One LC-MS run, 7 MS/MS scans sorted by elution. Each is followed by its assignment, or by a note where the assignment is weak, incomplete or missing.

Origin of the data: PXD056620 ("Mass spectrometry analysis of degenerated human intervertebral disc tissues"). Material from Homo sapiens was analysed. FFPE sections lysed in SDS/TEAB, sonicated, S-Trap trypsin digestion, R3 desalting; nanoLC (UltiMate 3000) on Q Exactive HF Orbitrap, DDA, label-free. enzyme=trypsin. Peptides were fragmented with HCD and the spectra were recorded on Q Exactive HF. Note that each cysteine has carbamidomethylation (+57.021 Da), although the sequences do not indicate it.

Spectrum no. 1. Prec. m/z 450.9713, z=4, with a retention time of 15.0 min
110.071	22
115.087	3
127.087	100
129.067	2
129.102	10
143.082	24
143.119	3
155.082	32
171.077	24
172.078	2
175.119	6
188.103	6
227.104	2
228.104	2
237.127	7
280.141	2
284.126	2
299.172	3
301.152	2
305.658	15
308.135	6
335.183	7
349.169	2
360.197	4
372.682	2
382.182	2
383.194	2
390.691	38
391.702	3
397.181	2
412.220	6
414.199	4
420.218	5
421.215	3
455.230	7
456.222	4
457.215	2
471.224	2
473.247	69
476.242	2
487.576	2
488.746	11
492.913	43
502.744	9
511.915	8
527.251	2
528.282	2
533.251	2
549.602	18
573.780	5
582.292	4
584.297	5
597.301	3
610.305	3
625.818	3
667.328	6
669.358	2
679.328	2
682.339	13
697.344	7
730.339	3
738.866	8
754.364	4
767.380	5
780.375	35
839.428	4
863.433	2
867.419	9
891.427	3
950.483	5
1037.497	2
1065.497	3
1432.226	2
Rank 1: GPP(ox)GP(ox)P(ox)GKDGLP(ox)GHP(ox)GQR [65%]
Fragment ions: [(110.071, "imm(H)"), (127.087, "a2"), (143.082, "int P(ox)G-CO"), (155.082, "b2"), (171.077, "int P(ox)G"), (172.078, "int P(ox)G isotope"), (175.119, "y1"), (227.104, "int P(ox)P(ox)"), (237.127, "y4++"), (284.126, "int P(ox)GP(ox)"), (299.172, "int P(ox)GK"), (301.152, "int GKD"), (305.658, "y5++"), (308.135, "int P(ox)GH"), (360.197, "y3"), (382.182, "y7-NH3++"), (390.691, "y7++"), (412.220, "int P(ox)P(ox)GK"), (414.199, "int P(ox)GKD"), (455.230, "y13+++"), (456.222, "y4-NH3"), (473.247, "y4"), (492.913, "y14+++"), (502.744, "b11-NH3++"), (511.915, "y15+++"), (533.251, "y10++"), (549.602, "y16+++"), (582.292, "int P(ox)GP(ox)P(ox)GK"), (597.301, "y11++"), (610.305, "y5"), (625.818, "y12++"), (667.328, "y6"), (682.339, "y13++"), (738.866, "y14++"), (767.380, "y15++"), (780.375, "y7"), (950.483, "y9"), (1065.497, "y10")]

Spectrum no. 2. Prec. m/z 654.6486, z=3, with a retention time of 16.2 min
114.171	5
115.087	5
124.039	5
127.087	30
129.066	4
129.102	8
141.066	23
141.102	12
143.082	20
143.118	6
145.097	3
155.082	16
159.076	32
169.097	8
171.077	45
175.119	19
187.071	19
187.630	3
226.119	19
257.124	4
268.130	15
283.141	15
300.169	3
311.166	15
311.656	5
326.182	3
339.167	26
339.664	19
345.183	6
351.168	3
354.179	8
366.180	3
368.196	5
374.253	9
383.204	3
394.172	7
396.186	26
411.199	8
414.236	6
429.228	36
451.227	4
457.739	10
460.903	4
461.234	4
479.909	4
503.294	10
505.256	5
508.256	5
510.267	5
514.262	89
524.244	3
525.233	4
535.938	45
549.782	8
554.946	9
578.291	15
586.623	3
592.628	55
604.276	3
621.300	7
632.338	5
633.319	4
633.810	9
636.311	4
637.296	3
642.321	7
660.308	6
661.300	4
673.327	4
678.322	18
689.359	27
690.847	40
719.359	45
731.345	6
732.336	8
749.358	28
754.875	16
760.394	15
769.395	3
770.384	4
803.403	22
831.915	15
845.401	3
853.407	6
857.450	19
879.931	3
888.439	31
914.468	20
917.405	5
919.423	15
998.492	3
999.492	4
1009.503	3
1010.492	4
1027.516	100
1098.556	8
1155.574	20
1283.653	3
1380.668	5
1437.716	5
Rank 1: GEPGSAGPQGPPGPSGEEGK(me)R [40%]
Fragment ions: [(159.076, "a2"), (175.119, "y1"), (187.071, "b2"), (187.630, "y3++"), (226.119, "int AGP"), (283.141, "int GPQ"), (339.167, "int PGPS"), (345.183, "y6++"), (354.179, "int AGPQ"), (374.253, "y3"), (396.186, "int PGPSG"), (503.294, "y4"), (505.256, "y10-H2O++"), (514.262, "y10++"), (525.233, "int PGPSGE"), (592.628, "y19+++"), (632.338, "y5"), (689.359, "y6"), (879.931, "y19-NH3++"), (888.439, "y19++"), (917.405, "b11-H2O"), (1009.503, "y10-H2O"), (1010.492, "y10-NH3"), (1027.516, "y10")]

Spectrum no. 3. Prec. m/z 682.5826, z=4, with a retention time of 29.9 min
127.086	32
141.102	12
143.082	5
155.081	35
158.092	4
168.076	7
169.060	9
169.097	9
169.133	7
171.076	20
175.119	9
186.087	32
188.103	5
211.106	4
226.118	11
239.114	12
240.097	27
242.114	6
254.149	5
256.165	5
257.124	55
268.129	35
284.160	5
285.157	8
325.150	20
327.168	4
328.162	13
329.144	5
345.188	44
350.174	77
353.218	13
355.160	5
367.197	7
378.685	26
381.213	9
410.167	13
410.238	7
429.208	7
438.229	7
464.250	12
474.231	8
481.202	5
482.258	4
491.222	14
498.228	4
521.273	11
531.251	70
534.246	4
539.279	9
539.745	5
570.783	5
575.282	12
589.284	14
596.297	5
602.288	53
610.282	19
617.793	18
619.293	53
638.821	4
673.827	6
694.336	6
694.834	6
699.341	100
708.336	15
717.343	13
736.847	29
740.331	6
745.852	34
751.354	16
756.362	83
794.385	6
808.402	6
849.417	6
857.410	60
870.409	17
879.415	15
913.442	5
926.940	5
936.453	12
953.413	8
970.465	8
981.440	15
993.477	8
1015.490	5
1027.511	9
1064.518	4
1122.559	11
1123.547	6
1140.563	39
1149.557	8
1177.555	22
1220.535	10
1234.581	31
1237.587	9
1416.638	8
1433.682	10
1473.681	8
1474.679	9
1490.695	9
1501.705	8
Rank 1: QGAP(ox)GASGDRGPP(ox)GPVGPP(ox)GLTGPAGEP(ox)GR [70%]
Fragment ions: [(127.086, "int GP-CO"), (141.102, "int PA-CO"), (143.082, "int P(ox)G-CO"), (155.081, "int GP"), (158.092, "a2"), (168.076, "b2-H2O"), (169.060, "b2-NH3"), (169.097, "int PA"), (171.076, "int P(ox)G"), (175.119, "y1"), (186.087, "b2"), (211.106, "int PP(ox)"), (226.118, "int GPA"), (239.114, "b3-H2O"), (240.097, "b3-NH3"), (242.114, "int GAP(ox)"), (254.149, "int GPV"), (257.124, "b3"), (268.129, "int GPP(ox)"), (284.160, "int P(ox)GL"), (325.150, "int GPP(ox)G"), (327.168, "int TGPA"), (328.162, "y3-NH3"), (329.144, "int P(ox)GAS"), (345.188, "y3"), (350.174, "y7++"), (355.160, "int PAGE"), (367.197, "int P(ox)GPV"), (378.685, "y8++"), (381.213, "int PP(ox)GL"), (410.167, "b5-NH3"), (429.208, "y9++"), (464.250, "int PP(ox)GPV"), (474.231, "y4"), (481.202, "b6-NH3"), (482.258, "int PP(ox)GLT"), (498.228, "b6"), (521.273, "int PP(ox)GPVG"), (531.251, "y5"), (534.246, "b12++"), (539.279, "int PP(ox)GLTG"), (570.783, "y12++"), (602.288, "y6"), (610.282, "b14-H2O++"), (638.821, "y14-H2O++"), (699.341, "y7"), (708.336, "b16-H2O++"), (717.343, "b16++"), (736.847, "b17-H2O++"), (745.852, "b17++"), (756.362, "y8"), (794.385, "b18++"), (857.410, "y9"), (870.409, "b20-H2O++"), (879.415, "b20++"), (953.413, "b11-NH3"), (1027.511, "y11"), (1122.559, "y12-H2O"), (1123.547, "y12-NH3"), (1140.563, "y12"), (1220.535, "b14-NH3"), (1416.638, "b16-NH3"), (1433.682, "b16"), (1473.681, "b17-NH3"), (1474.679, "b17-NH3 isotope"), (1490.695, "b17")]

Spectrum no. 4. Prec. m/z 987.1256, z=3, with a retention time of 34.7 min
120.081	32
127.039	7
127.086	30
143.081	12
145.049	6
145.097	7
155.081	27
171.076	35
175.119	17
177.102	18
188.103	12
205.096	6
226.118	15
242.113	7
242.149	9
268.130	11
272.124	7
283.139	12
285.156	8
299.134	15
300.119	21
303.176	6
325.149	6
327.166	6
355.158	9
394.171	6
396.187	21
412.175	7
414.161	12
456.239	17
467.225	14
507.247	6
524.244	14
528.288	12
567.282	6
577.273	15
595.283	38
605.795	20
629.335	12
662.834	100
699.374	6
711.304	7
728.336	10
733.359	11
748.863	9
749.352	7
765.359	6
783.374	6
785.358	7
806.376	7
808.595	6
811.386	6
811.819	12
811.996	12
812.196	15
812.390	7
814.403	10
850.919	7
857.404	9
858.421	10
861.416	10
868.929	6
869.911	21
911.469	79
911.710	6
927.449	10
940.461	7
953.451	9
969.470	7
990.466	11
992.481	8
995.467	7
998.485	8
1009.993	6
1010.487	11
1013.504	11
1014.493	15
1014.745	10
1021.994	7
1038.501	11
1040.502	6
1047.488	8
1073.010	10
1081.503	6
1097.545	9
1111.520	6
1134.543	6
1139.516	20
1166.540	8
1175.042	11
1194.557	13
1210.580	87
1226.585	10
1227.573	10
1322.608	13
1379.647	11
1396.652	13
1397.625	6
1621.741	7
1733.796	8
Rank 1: GPP(ox)GAAGAP(ox)GPQGFQGP(ox)AGEP(ox)GEPGQTGPAGAR [65%]; else GPP(ox)GAAGAPGP(ox)QGFQGP(ox)AGEP(ox)GEPGQTGPAGAR [5%]
The fragments leave the site open.
Fragment ions (first sequence): [(120.081, "imm(F)"), (127.086, "a2"), (143.081, "int AA"), (155.081, "b2"), (171.076, "int P(ox)G"), (175.119, "y1"), (177.102, "int GF-CO"), (205.096, "int GF"), (226.118, "int PQ"), (242.113, "int P(ox)GA"), (268.130, "b3"), (283.139, "int GPQ"), (299.134, "int QGP(ox)"), (300.119, "int GEP(ox)"), (303.176, "y3"), (325.149, "b4"), (327.166, "int TGPA"), (396.187, "b5"), (456.239, "y10++"), (467.225, "b6"), (524.244, "b7"), (528.288, "y6"), (577.273, "b8-H2O"), (595.283, "b8"), (605.795, "y13++"), (629.335, "y7"), (765.359, "b10"), (814.403, "y9"), (911.469, "y10"), (990.466, "b12"), (1040.502, "y11"), (1047.488, "b13"), (1097.545, "y12"), (1194.557, "b14"), (1210.580, "y13"), (1322.608, "b15"), (1379.647, "b16"), (1396.652, "y15")]

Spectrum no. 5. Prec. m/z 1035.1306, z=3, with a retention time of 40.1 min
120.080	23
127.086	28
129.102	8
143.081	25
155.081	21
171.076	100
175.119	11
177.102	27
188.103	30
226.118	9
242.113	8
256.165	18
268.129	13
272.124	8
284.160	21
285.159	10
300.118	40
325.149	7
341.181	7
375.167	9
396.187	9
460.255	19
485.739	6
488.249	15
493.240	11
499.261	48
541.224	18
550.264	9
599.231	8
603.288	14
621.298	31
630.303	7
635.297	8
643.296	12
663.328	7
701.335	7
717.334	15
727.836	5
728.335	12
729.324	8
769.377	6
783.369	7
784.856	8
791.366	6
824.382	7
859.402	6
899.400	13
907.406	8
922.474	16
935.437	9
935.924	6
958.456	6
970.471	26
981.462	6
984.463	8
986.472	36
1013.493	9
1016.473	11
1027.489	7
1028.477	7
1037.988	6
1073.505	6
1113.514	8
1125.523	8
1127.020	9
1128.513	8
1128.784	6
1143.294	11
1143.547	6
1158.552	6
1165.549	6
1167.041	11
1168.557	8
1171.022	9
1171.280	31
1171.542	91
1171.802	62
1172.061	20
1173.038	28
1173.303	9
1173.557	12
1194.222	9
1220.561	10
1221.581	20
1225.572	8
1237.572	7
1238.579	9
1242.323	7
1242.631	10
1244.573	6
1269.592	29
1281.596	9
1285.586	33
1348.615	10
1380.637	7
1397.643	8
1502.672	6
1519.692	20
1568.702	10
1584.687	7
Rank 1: GP(ox)PGPAGAP(ox)GPQGFQGNP(ox)GEP(ox)GEPGVSGPM(ox)GP(ox)R [15%]; else GP(ox)PGPAGAP(ox)GPQGFQGNP(ox)GEP(ox)GEPGVSGP(ox)M(ox)GPR [15%]; else GP(ox)PGPAGAP(ox)GPQGFQGNP(ox)GEP(ox)GEPGVSGP(ox)MGP(ox)R [5%]
The fragments leave the site open.
Fragment ions (first sequence): [(120.080, "imm(F)"), (143.081, "a2"), (171.076, "b2"), (175.119, "y1"), (226.118, "int GPA"), (242.113, "int GAP(ox)"), (268.129, "b3"), (300.118, "int P(ox)GE"), (325.149, "b4"), (341.181, "int PGVS"), (396.187, "int P(ox)GPQ"), (493.240, "b6"), (550.264, "b7"), (599.231, "int P(ox)GEP(ox)GE"), (603.288, "b8-H2O"), (621.298, "b8"), (643.296, "y13++"), (791.366, "b10"), (922.474, "y10-CH4SO"), (986.472, "y10"), (1016.473, "b12"), (1073.505, "b13"), (1220.561, "b14"), (1221.581, "y13-CH4SO"), (1285.586, "y13"), (1348.615, "b15"), (1502.672, "b17-NH3"), (1519.692, "b17"), (1584.687, "y16")]

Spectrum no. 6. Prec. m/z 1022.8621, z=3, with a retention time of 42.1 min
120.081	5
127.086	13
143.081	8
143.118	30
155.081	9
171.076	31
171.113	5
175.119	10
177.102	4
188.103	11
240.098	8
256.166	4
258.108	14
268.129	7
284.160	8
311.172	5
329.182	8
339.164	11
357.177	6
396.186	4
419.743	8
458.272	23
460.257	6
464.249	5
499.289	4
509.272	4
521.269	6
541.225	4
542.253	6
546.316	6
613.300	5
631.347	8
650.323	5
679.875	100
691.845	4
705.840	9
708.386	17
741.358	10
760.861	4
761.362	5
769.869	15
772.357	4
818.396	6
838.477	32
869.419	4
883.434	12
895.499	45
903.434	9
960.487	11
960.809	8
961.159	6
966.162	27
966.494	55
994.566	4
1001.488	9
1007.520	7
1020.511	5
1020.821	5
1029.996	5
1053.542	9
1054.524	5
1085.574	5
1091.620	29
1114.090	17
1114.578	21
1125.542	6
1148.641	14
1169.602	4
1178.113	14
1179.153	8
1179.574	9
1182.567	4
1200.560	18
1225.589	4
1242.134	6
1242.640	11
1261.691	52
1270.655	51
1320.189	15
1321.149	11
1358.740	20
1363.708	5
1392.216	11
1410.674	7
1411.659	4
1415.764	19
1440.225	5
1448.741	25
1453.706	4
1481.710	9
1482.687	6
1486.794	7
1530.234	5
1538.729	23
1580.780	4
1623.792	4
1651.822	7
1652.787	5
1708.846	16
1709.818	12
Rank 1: GLP(ox)GSVGQQGRP(ox)GATGQAGPP(ox)GPVGPP(ox)GLP(ox)GLR [70%]
Fragment ions: [(127.086, "int GP-CO"), (143.081, "int P(ox)G-CO"), (143.118, "a2"), (155.081, "int GP"), (171.076, "int P(ox)G"), (171.113, "b2"), (175.119, "y1"), (240.098, "int P(ox)GS-H2O"), (256.166, "a3"), (258.108, "int P(ox)GS"), (268.129, "int GPP(ox)"), (284.160, "b3"), (311.172, "int GPVG"), (339.164, "int AGPP(ox)"), (357.177, "int P(ox)GSV"), (419.743, "y8++"), (458.272, "y4"), (464.249, "int PP(ox)GPV"), (509.272, "b6-H2O"), (521.269, "int PP(ox)GPVG"), (542.253, "int P(ox)GSVGQ"), (546.316, "y11++"), (631.347, "y13++"), (679.875, "y14++"), (708.386, "y15++"), (838.477, "y8"), (895.499, "y9"), (966.162, "y31+++"), (966.494, "y31+++ isotope"), (994.566, "y10"), (1007.520, "y22++"), (1053.542, "b11"), (1085.574, "y23++"), (1091.620, "y11"), (1114.090, "y24++"), (1148.641, "y12"), (1169.602, "y25-NH3++"), (1178.113, "y25++"), (1242.134, "y26++"), (1242.640, "y26++ isotope"), (1261.691, "y13"), (1270.655, "y27++"), (1320.189, "y28++"), (1358.740, "y14"), (1363.708, "y29++"), (1392.216, "y30++"), (1415.764, "y15"), (1440.225, "y31-NH3++"), (1448.741, "y31++"), (1486.794, "y16"), (1580.780, "b17"), (1651.822, "b18"), (1708.846, "b19")]

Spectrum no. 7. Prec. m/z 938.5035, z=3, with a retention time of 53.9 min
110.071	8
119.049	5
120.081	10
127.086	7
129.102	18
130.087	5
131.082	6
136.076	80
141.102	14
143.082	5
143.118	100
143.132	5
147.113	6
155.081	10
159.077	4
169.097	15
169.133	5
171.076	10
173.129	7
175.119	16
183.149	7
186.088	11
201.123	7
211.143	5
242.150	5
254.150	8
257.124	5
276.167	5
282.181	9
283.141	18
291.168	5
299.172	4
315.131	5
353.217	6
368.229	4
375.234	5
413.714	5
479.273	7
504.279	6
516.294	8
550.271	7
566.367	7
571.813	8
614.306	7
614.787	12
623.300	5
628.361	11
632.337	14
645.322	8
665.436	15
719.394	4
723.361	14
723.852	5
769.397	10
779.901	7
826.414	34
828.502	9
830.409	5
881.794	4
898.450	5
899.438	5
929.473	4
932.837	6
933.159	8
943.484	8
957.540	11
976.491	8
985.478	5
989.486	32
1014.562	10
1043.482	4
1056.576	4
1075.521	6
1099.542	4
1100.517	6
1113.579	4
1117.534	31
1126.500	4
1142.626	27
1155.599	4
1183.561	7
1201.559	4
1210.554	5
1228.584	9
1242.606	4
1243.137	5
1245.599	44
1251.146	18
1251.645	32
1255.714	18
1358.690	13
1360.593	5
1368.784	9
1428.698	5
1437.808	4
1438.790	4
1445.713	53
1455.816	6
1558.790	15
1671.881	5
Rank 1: GLK(me)PGVVYEGQLISIQQYGHQEVTR [85%]
PTMs: methylation on K3
Error: +0.5 ppm
Cleavages seen: 20 of 24
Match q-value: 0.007
Source protein: Fibronectin (FN1, P02751)
Species: Homo sapiens
Fragment ions: [(110.071, "imm(H)"), (127.086, "int PG-CO"), (136.076, "imm(Y)"), (143.118, "a2"), (155.081, "int PG"), (173.129, "int IS-CO"), (175.119, "y1"), (186.088, "int GQ"), (201.123, "int IS"), (242.150, "int QL"), (254.150, "int PGV"), (257.124, "int QQ"), (276.167, "y2"), (299.172, "int GQL"), (315.131, "int EGQ"), (353.217, "int PGVV"), (375.234, "y3"), (413.714, "y7++"), (479.273, "b9++"), (504.279, "y4"), (550.271, "y9-H2O++"), (566.367, "b6"), (571.813, "b11++"), (614.306, "y10-H2O++"), (614.787, "y10-NH3++"), (623.300, "y10++"), (628.361, "b12++"), (632.337, "y5"), (645.322, "int PGVVYE"), (665.436, "b7"), (723.361, "y12++"), (769.397, "y6"), (779.901, "y13++"), (826.414, "y7"), (828.502, "b8"), (932.837, "precursor-NH3+++"), (957.540, "b9"), (989.486, "y8"), (1014.562, "b10"), (1099.542, "y9-H2O"), (1100.517, "y9-NH3"), (1117.534, "y9"), (1142.626, "b11"), (1228.584, "y10-NH3"), (1245.599, "y10"), (1251.146, "y22++"), (1251.645, "y22++ isotope"), (1255.714, "b12"), (1358.690, "y11"), (1368.784, "b13"), (1428.698, "y12-NH3"), (1437.808, "b14-H2O"), (1438.790, "b14-NH3"), (1445.713, "y12"), (1455.816, "b14"), (1558.790, "y13"), (1671.881, "y14")]